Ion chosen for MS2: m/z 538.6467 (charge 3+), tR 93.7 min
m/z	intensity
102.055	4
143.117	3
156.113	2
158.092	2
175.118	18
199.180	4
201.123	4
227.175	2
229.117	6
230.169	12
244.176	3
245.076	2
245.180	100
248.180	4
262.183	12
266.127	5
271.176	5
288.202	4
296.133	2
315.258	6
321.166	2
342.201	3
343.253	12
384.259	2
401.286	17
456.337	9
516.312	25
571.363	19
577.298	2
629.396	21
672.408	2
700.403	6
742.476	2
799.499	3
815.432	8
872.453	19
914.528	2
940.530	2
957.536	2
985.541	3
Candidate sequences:
  [TMT6plex]-ILDEDGLLDLIR (confidence 0.99)
Mods: a TMT 6/10/11-plex tag on the N-terminus
Formula: C69[13C]4H125N16[15N]O23
Precursor error: -3.5 ppm
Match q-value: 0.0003
From protein: Replication factor C subunit 1 (Rfc1, P35601)
Precursor neutral mass: 1612.918 Da
Residues the ladder does not order: none
Labelled peaks:
m/z 102.055: imm. E
m/z 158.092: y1-NH3
m/z 175.118: y1
m/z 199.180: internal LL-CO
m/z 201.123: internal LD-CO
m/z 227.175: internal LL
m/z 229.117: internal LD
m/z 230.169: cleaved tag
m/z 245.076: internal DE
m/z 271.176: y2-NH3
m/z 288.202: y2
m/z 315.258: a1
m/z 342.201: internal LLD
m/z 343.253: b1
m/z 384.259: y3-NH3
m/z 401.286: y3
m/z 456.337: b2
m/z 516.312: y4
m/z 571.363: b3
m/z 629.396: y5
m/z 672.408: a4
m/z 700.403: b4
m/z 742.476: y6
m/z 799.499: y7
m/z 815.432: b5
m/z 872.453: b6
m/z 914.528: y8
m/z 957.536: a7
m/z 985.541: b7

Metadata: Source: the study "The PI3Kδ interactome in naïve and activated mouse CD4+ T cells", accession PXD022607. Species of origin: Mus musculus. Recorded for this sample: material: CD4+ T cell blasts; extract: streptavidin affinity purification; mixed: p110δ-AviTag vs control pull-down, unstimulated vs TCR-stimulated. Proteins were subjected to digestion with trypsin. The peptide ions were fragmented by HCD; the mass spectrometer was Q Exactive Plus.